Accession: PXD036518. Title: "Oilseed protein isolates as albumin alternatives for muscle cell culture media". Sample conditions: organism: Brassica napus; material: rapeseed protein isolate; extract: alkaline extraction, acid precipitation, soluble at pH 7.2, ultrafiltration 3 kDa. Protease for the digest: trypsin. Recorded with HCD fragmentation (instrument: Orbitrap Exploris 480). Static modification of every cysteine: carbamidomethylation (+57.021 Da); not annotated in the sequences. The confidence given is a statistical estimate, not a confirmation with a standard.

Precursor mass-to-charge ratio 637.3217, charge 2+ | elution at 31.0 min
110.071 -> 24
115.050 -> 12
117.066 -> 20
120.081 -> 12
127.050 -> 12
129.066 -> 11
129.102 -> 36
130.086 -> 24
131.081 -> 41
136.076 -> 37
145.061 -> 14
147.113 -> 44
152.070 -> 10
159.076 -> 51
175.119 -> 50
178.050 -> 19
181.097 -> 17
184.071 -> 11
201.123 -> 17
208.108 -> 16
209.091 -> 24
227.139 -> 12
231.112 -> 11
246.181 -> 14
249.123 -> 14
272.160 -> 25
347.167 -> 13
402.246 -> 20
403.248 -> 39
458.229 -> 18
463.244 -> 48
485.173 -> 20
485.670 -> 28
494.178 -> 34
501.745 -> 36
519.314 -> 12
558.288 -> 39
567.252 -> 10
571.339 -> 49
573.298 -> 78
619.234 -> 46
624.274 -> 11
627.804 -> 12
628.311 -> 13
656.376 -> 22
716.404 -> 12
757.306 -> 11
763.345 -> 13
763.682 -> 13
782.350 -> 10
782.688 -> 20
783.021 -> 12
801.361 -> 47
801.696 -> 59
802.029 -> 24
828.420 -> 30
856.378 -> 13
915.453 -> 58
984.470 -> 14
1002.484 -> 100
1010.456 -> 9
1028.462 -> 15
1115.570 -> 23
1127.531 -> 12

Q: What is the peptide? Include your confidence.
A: SALSSGDHSSVVK
Confidence in the match: confident

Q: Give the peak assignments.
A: 110.071 -> immonium H, 129.102 -> y1-H2O, 130.086 -> y1-NH3, 131.081 -> a2, 147.113 -> y1, 159.076 -> b2, 246.181 -> y2, 272.160 -> b3, 458.229 -> y9²⁺, 501.745 -> y10²⁺, 519.314 -> y5, 558.288 -> y11²⁺, 628.311 -> precursor-H2O²⁺, 656.376 -> y6, 828.420 -> y8, 915.453 -> y9, 984.470 -> y10-H2O, 1002.484 -> y10, 1010.456 -> b11-H2O, 1028.462 -> b11, 1115.570 -> y11, 1127.531 -> b12

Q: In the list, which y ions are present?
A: y1, y2, y5, y6, y8, y9, y10 and y11.

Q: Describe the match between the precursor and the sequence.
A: Calc. m/z 637.3228, error -1.7 ppm.

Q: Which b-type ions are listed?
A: b2, b3, b11 and b12.